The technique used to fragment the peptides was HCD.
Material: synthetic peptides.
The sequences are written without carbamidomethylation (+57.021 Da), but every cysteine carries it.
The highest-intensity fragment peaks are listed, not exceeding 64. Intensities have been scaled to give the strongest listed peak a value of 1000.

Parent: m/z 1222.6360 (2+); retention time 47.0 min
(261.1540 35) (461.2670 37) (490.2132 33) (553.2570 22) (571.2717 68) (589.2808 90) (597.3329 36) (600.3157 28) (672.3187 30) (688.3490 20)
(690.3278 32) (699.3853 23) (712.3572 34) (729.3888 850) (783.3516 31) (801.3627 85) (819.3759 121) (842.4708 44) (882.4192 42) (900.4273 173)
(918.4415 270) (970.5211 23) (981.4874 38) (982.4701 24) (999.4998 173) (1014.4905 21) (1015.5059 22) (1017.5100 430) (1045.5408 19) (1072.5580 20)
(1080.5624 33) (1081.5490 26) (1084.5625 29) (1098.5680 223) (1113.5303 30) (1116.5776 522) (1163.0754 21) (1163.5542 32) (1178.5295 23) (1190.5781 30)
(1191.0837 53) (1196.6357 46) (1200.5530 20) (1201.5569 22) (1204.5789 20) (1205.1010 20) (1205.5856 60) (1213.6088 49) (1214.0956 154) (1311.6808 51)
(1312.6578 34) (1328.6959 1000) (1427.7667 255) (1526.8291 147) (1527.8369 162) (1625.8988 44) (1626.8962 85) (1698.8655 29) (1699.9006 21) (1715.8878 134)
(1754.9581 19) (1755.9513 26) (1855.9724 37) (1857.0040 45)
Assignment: ATTDTVTEVVVPFNQIPGNSLKN
Conf.: almost certain, 99%
Mods: none
Chemical formula: C107H174N28O37
Precursor error: -0.8 ppm
Intensity explained: 84%
Bond coverage: 13 of 22
Precursor neutral mass: 2443.257 Da
Fragment assignments: 261.1540 = y2, 461.2670 = y4, 729.3888 = y7, 842.4708 = y8, 970.5211 = y9, 1084.5625 = y10, 1328.6959 = y12, 1427.7667 = y13, 1526.8291 = y14, 1625.8988 = y15, 1754.9581 = y16, 1855.9724 = y17, 490.2132 = b5, 589.2808 = b6, 690.3278 = b7, 819.3759 = b8, 918.4415 = b9, 1017.5100 = b10, 1116.5776 = b11, 1715.8878 = b16, 712.3572 = y7-NH3, 1311.6808 = y12-NH3, 571.2717 = b6-H2O, 672.3187 = b7-H2O, 801.3627 = b8-H2O, 900.4273 = b9-H2O, 999.4998 = b10-H2O, 1098.5680 = b11-H2O, 1698.8655 = b16-NH3, 597.3329 = internal PGNSLK, 600.3157 = internal PFNQI, 1527.8369 = y14 13C, 1626.8962 = y15 13C, 1755.9513 = y16 13C